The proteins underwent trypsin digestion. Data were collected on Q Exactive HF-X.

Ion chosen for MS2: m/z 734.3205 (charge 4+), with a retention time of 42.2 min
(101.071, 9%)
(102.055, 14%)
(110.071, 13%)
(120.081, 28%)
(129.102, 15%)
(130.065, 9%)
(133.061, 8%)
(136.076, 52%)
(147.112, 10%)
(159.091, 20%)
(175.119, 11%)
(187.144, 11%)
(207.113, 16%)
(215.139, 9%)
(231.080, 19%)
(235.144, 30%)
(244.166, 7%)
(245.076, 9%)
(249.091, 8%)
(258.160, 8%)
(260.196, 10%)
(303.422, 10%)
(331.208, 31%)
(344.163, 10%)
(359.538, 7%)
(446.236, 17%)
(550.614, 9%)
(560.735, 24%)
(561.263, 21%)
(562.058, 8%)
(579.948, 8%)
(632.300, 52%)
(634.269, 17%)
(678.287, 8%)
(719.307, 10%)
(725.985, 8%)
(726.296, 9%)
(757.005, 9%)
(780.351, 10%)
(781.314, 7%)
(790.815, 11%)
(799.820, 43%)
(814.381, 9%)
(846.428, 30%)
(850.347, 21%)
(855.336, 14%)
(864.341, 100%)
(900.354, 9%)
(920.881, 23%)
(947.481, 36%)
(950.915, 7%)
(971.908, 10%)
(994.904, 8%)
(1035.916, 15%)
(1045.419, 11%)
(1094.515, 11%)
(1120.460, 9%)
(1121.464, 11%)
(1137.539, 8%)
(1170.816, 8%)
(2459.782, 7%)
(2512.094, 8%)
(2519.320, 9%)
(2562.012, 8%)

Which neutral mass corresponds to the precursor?
Applying (m/z − 1.00728) × 4 yields 2933.253 Da.

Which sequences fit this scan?
LDHSEHAGSGEFSDEELM(+15.99)TITADDVGR - near certain

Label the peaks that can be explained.
mz,ion
864.341,b16++
632.300,y6
799.820,b15++
947.481,y9
331.208,y3
846.428,y8
120.081,immonium F
560.735,b11++
920.881,b17++
561.263,y5
231.080,int(M(+15.99)T-H2O)
446.236,y4
634.269,b12++
1035.916,b19-H2O++
855.336,b16-H2O++
102.055,immonium E
110.071,immonium H
790.815,b15-H2O++
1094.515,y10
187.144,int(TI-CO)
175.119,y1
1121.464,b11 isotope
719.307,b6
726.296,b14-H2O++
1120.460,b11
215.139,int(TI)
245.076,int(DE)
249.091,int(M(+15.99)T)

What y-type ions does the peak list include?
y1, y3, y4, y5, y6, y8, y9 and y10.

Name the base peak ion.
You are looking at b16++ at m/z 864.341, which corresponds to the first 16 residues (LDHSEHAGSGEFSDEE), charge 2+.

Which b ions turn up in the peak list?
b6, b11, b12, b15, b16 and b17.

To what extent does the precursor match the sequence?
Since the calculated m/z is 734.3228, the error works out to -3.1 ppm.